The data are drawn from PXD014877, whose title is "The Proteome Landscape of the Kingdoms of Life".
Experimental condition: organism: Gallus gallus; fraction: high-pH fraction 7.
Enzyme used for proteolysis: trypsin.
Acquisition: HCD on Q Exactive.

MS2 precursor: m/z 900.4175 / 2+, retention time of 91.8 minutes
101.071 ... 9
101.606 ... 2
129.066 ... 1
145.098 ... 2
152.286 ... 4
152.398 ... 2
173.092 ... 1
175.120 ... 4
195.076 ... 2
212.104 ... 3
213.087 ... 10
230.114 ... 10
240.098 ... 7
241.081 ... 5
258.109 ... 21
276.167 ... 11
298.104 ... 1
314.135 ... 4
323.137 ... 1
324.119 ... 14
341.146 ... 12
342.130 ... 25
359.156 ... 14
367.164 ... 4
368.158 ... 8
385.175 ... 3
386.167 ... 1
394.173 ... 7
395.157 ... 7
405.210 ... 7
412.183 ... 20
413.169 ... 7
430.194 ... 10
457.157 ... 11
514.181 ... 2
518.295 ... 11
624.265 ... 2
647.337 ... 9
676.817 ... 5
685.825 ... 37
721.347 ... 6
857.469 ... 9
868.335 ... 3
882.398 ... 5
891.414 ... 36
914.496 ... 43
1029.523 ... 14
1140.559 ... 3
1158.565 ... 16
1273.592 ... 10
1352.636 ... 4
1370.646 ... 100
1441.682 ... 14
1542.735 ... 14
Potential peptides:
1. QETAPDEDGPIELETR (high)
Modified residues: none; Precursor error: -0.9 ppm; Intensity explained: 89%; Backbone bonds with an ion: 13 of 15; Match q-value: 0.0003; Protein: E3 ubiquitin-protein ligase Arkadia N-terminal domain-containing protein (CZH18ORF25, A0A8V0YG14); Stretches of unproven order: Q1-E2, P10-I11
Fragment annotation: a1 101.071 | int(TA-CO) 145.098 | int(TA) 173.092 | y1 175.120 | int(PD) 213.087 | a2 230.114 | b2-H2O 240.098 | b2-NH3 241.081 | b2 258.109 | y2 276.167 | b3-H2O 341.146 | b3-NH3 342.130 | b3 359.156 | int(TAPD) 385.175 | y3 405.210 | b4-H2O 412.183 | b4-NH3 413.169 | b4 430.194 | int(PDED) 457.157 | int(PDEDG) 514.181 | y4 518.295 | b6-H2O 624.265 | y5 647.337 | y12-H2O++ 676.817 | y12++ 685.825 | y13++ 721.347 | y7 857.469 | b8-H2O 868.335 | prec-H2O++ 891.414 | y8 914.496 | y9 1029.523 | y10-H2O 1140.559 | y10 1158.565 | y11 1273.592 | y12-H2O 1352.636 | y12 1370.646 | y13 1441.682 | y14 1542.735